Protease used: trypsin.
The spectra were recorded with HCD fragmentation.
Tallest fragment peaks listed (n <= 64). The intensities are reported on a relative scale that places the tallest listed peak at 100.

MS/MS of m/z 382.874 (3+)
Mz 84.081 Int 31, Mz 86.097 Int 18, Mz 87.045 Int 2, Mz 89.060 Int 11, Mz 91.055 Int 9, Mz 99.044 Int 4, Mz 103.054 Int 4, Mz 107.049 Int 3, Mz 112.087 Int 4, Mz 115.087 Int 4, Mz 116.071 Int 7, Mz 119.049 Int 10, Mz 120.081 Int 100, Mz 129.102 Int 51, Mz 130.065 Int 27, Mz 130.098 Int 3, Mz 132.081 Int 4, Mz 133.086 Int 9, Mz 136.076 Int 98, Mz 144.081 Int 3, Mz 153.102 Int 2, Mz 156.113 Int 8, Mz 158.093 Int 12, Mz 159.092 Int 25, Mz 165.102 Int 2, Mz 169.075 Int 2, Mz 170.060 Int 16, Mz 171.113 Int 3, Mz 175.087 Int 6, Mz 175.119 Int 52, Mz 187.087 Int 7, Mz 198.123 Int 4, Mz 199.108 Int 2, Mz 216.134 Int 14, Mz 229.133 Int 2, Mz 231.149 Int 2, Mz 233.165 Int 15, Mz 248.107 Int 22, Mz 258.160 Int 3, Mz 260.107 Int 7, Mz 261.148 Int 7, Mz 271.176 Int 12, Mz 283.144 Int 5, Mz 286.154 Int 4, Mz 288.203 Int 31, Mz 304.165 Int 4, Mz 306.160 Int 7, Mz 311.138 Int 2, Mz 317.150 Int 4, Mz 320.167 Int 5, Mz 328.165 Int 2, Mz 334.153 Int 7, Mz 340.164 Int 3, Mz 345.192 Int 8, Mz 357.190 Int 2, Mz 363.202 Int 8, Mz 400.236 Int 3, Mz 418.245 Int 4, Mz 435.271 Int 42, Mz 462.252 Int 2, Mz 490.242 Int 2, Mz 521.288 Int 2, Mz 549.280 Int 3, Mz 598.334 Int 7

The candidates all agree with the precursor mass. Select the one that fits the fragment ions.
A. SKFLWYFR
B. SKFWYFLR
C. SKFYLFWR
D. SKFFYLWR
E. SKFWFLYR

Select B (SKFWYFLR). Matched b and y ions per candidate: 3 for A, 7 for B, 3 for C, 3 for D and 5 for E.

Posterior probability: 98%
Ions assigned:
120.081  F immonium
136.076  Y immonium
175.119  y1
435.271  y3
84.081  K-17 immonium
288.203  y2
159.092  W immonium
86.097  L/I immonium
216.134  b2
271.176  y2-17
158.093  y1-17
363.202  b3
345.192  b3-18
306.160  int. FW-28
598.334  y4
334.153  int. FW
283.144  int. YF-28
418.245  y3-17
198.123  b2-18
112.087  R-17 immonium
549.280  b4
462.252  int. KFW
521.288  a4
311.138  int. YF
199.108  b2-17